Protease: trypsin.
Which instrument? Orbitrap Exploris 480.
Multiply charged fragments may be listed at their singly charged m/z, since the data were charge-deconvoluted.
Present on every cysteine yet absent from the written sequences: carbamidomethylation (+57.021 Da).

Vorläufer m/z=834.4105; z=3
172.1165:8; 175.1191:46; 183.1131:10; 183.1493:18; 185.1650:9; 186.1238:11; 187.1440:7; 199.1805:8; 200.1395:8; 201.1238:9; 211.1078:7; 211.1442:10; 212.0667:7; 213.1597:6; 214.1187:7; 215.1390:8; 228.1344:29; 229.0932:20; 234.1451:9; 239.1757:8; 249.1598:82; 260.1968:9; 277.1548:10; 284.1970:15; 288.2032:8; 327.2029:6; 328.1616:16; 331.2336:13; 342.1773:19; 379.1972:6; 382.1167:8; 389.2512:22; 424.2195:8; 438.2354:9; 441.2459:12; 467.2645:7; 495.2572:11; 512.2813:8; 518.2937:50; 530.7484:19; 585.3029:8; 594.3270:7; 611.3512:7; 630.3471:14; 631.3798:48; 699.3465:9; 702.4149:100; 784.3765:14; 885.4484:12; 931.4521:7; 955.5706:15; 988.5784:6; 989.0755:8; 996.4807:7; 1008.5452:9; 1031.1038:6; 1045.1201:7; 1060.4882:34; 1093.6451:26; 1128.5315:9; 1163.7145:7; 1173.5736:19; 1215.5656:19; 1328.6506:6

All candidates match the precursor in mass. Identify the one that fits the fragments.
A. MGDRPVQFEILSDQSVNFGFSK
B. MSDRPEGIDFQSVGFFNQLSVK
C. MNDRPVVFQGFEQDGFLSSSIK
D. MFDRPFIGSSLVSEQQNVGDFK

MGDRPVQFEILSDQSVNFGFSK, option A. Totals of matched b and y ions: 13 for A, 1 for B, 1 for C and 0 for D.

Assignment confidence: 0.99
Identified fragments: 234.1451 = y2, 438.2354 = y4, 585.3029 = y5, 699.3465 = y6, 885.4484 = y8, 1128.5315 = y10, 1215.5656 = y11, 1328.6506 = y12, 784.3765 = b7, 931.4521 = b8, 1060.4882 = b9, 530.7484 = b9++, 1173.5736 = b10, 211.1078 = y4-NH3++, 996.4807 = y9-NH3